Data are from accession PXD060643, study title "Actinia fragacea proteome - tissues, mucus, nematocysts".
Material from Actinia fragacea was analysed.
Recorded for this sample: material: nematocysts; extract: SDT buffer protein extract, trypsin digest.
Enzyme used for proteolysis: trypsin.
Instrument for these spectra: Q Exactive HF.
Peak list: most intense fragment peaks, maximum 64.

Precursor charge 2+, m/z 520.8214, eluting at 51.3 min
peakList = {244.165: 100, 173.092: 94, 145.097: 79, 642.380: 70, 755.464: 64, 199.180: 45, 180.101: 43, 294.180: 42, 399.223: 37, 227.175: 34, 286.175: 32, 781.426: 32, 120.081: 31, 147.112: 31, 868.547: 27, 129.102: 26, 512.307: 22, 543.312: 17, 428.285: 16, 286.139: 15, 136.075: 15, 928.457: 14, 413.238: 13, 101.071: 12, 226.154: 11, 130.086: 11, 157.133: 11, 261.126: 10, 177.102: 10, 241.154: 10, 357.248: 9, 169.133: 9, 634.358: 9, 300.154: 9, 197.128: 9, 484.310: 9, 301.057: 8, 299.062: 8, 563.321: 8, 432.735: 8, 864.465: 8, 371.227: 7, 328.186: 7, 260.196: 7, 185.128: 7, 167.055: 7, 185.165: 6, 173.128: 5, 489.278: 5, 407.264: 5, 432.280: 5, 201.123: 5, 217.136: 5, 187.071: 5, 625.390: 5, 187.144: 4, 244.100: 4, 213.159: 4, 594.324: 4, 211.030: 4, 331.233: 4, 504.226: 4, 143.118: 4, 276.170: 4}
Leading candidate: TAIIVDALPK, confident
Mods: none | Calculated monoisotopic mass: 1039.6277 Da | Cleavages seen: 8 of 9 | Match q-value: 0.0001 | From protein: Acyl-CoA synthetase short-chain family member 3, mitochondrial (LOC116286480, A0A6P8H0F5) | Residues: 634-643 | Neutral mass: 1039.628 Da | Order taken from the database: T1-A2
Interpreted peaks: 129.102: y1-H2O, 130.086: y1-NH3, 145.097: a2, 147.112: y1, 157.133: AI-CO internal, 173.092: b2, 185.128: AI internal, 185.165: IV-CO internal, 187.071: DA internal, 199.180: II-CO internal, 213.159: IV internal, 226.154: y2-H2O, 227.175: II internal, 244.165: y2, 286.139: VDA internal, 286.175: b3, 300.154: DAL internal, 328.186: IVD internal, 357.248: y3, 399.223: IVDA internal, 428.285: y4, 512.307: parent-NH3 2+, 543.312: y5, 642.380: y6, 755.464: y7, 868.547: y8
Apparently also in the isolation window: IM[Oxidation]FAMTAIK (2+), giving 260.196: y2, 261.126: b2, 331.233: y3, 432.280: y4, 563.321: y5, 634.358: y6, 781.426: y7, 928.457: y8